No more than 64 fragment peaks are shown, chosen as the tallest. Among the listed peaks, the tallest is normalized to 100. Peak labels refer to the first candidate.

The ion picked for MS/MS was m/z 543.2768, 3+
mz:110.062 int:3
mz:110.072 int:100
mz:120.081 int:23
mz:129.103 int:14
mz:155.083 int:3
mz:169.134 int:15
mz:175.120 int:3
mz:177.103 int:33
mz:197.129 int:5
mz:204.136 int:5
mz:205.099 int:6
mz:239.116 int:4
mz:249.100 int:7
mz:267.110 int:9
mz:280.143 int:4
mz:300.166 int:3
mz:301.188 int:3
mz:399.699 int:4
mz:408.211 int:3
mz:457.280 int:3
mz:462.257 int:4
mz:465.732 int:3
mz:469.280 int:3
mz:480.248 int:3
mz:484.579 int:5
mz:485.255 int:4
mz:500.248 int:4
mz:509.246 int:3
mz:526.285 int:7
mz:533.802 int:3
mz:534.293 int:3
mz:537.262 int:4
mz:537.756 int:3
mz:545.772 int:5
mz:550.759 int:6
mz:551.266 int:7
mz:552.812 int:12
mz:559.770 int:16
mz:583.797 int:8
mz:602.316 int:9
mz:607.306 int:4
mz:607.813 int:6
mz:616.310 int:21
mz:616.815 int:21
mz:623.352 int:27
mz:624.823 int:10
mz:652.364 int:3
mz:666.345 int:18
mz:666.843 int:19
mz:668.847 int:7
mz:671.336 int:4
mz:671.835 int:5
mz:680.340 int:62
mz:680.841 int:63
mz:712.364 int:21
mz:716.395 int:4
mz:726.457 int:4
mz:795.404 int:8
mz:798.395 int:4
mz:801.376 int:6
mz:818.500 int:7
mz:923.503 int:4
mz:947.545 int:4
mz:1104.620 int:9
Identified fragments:
y3 +GPK 301.188
y5 +PA 469.280
y7 +PG 623.352
y9 +GD 795.404
y10 +K 923.503
y10^2 462.257
y12^2 +GA 526.285
y13^2 +D 583.797
y15^2 +GL 668.847
y16^2 +S 712.364
b2 +GF 205.099
y1-18 129.103
b9-18^2 408.211
a2 177.103
Imm-F 120.081
Sequences that fit:
- GFSGLDGAKGDPGPAGPK | 0.99
PTMs: none
Chemical formula: C71H110N20O24
Monoisotopic mass: 1626.8002 Da
Precursor error: +5.1 ppm
Explained intensity: 24%
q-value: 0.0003
Protein match: Collagen alpha-1(I) chain isoform X1 (COL1A1, A0A6J0TM70)
Protein positions: 259-276
Taxon: Pogona vitticeps
Measured neutral mass: 1626.809 Da
Residues the ladder does not order: G1-F2, G4-L5, G7-A8, G10-D11, P12-G13, P14-A15, G16-K18

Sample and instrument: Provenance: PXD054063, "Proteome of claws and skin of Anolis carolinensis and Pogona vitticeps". The study covers Anolis carolinensis and Pogona vitticeps. Experimental condition: material: back skin. The sample was digested using trypsin. Recorded with HCD fragmentation (instrument: Orbitrap Exploris 480).